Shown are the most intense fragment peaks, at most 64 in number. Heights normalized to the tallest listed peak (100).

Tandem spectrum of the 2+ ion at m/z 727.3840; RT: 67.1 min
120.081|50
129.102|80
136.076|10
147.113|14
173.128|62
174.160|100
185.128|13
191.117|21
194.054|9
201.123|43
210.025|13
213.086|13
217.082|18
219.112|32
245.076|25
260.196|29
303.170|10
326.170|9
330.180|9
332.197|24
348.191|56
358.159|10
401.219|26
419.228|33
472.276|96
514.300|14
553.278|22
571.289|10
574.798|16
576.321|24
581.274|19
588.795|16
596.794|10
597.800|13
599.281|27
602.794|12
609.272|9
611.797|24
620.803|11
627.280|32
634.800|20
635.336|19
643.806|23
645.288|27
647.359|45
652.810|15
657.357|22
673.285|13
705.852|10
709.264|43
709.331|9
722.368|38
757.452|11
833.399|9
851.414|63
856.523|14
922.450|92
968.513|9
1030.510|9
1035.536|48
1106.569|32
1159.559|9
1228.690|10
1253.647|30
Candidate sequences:
- SIFALAESYPDLK	very strong
PTMs: none | Formula: C68H104N14O21 | Mass error: +2.3 ppm | Bond coverage: 10 of 12 | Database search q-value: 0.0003 | Order taken from the database: S1-I2, P10-D11
Matched peaks:
120.081|50 immonium F
129.102|80 y_1-H2O
136.076|10 immonium Y
147.113|14 y_1
173.128|62 a_2
174.160|100 ?
185.128|13 int. AL
191.117|21 int. FA-CO
194.054|9 ?
201.123|43 b_2
210.025|13 ?
213.086|13 int. PD
217.082|18 int. ES
219.112|32 int. FA
245.076|25 ?
260.196|29 y_2
303.170|10 ?
326.170|9 int. PDL
330.180|9 b_3-H2O
332.197|24 int. IFA
348.191|56 b_3
358.159|10 ?
401.219|26 b_4-H2O
419.228|33 b_4
472.276|96 y_4
514.300|14 b_5-H2O
553.278|22 ?
571.289|10 ?
574.798|16 ?
576.321|24 ?
581.274|19 ?
588.795|16 ?
596.794|10 ?
597.800|13 ?
599.281|27 ?
602.794|12 ?
609.272|9 ?
611.797|24 ?
620.803|11 ?
627.280|32 ?
634.800|20 ?
635.336|19 y_5
643.806|23 ?
645.288|27 ?
647.359|45 ?
652.810|15 ?
657.357|22 ?
673.285|13 ?
705.852|10 ?
709.264|43 ?
709.331|9 ?
722.368|38 y_6
757.452|11 ?
833.399|9 y_7-H2O
851.414|63 y_7
856.523|14 ?
922.450|92 y_8
968.513|9 ?
1030.510|9 ?
1035.536|48 y_9
1106.569|32 y_10
1159.559|9 ?
1228.690|10 ?
1253.647|30 y_11

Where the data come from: The sample was digested using trypsin. Acquired on Q Exactive HF.